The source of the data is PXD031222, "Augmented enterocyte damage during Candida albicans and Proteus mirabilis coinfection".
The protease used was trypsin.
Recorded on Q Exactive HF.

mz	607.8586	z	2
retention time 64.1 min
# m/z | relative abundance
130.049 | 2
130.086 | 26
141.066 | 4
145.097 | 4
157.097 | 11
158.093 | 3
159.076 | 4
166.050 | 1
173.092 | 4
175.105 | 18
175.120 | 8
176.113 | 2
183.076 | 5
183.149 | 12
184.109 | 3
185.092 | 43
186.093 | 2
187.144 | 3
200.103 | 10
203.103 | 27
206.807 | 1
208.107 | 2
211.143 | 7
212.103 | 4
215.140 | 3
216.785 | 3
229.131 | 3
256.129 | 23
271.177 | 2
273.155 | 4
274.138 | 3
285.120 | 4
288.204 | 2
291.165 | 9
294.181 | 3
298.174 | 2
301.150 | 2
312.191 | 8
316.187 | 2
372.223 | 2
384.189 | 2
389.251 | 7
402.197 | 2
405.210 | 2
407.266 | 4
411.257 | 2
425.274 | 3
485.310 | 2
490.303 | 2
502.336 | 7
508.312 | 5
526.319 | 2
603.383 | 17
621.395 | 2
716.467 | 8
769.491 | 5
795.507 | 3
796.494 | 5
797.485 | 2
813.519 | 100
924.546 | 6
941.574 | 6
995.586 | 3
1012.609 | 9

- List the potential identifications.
  TTAQPITLTIR, 99%

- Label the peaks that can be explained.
  813.519: y7, 185.092: b2-H2O, 203.103: b2, 256.129: b3-H2O, 175.105: a2, 603.383: y5, 183.149: PI-CO internal, 200.103: AQ internal, 1012.609: y9, 716.467: y6, 312.191: PIT internal, 175.120: y1, 502.336: y4, 211.143: PI internal, 389.251: y3, 941.574: y8, 924.546: y8-NH3, 796.494: y7-NH3, 173.092: TA internal, 407.266: y7++, 145.097: TA-CO internal, 187.144: IT-CO internal, 215.140: IT internal, 274.138: b3, 425.274: PITL internal, 294.181: PIT-H2O internal, 795.507: y7-H2O, 158.093: y1-NH3, 995.586: y9-NH3, 288.204: y2, 372.223: y3-NH3, 316.187: TLT internal, 301.150: TAQ internal, 271.177: y2-NH3, 384.189: b4-H2O, 402.197: b4, 298.174: TLT-H2O internal, 485.310: y4-NH3

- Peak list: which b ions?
  b2, b3 and b4.

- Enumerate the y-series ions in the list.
  y1, y2, y3, y4, y5, y6, y7, y8 and y9.